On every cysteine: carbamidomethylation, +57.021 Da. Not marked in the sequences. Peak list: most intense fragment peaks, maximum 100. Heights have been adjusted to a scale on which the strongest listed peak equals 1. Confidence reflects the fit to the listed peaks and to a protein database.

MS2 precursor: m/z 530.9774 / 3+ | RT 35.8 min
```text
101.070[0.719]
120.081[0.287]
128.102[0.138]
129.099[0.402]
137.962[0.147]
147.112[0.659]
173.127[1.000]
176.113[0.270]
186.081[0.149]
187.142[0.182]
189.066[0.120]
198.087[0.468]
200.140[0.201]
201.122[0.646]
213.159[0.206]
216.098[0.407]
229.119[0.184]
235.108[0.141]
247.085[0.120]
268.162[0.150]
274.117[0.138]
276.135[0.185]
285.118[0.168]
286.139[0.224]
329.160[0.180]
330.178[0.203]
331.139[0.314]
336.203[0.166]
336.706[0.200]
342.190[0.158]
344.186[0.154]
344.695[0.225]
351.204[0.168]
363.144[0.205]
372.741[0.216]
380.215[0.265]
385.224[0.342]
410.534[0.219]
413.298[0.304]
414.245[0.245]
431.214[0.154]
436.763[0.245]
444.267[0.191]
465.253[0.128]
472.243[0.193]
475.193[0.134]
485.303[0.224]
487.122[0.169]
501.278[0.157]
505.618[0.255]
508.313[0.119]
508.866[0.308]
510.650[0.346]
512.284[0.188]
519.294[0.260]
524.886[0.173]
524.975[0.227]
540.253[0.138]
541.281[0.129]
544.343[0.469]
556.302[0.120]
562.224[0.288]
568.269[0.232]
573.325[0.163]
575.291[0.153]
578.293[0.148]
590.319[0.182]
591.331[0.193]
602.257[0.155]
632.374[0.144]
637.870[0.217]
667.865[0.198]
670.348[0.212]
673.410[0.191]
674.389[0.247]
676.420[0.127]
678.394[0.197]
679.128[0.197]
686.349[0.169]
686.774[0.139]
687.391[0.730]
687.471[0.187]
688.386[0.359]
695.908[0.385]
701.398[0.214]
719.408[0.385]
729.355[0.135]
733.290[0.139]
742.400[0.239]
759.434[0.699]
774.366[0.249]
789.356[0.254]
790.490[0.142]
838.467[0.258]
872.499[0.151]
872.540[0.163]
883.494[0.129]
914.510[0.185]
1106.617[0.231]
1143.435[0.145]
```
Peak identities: 147.112: y(1), 544.343: y(5), 336.706: y(6)(2+), 759.434: y(7), 380.215: y(7)(2+), 436.763: y(8)(2+), 1106.617: y(10), 695.908: y(12)(2+), 201.122: b(2), 485.303: b(4), 719.408: b(6), 742.400: y(7)-NH3, 687.391: y(12)-NH3(2+), 701.398: b(6)-H2O, 351.204: b(6)-H2O(2+), 173.127: a(2), 524.975: precursor-H2O(3+), 519.294: internal LK(carb)SF, 101.070: immonium Q, 120.081: immonium F
First choice: TVLK(carb)SFLSQGQVLK
Est. probability: 80%
Other contenders: none of these (20%)
Observed mass: 1589.910 Da

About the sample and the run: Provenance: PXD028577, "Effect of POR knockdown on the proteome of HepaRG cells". Organism: Homo sapiens. Proteomic effects of CRISPR/Cas9-mediated POR knockdown in the human hepatic cell line HepaRG were studied. Two independent POR knockdown lines were compared with a vector control line using label-free LC-MS/MS, with three biological replicates each. Digestion protease: trypsin. Mass spectrometer: 6550 iFunnel Q-TOF LC/MS.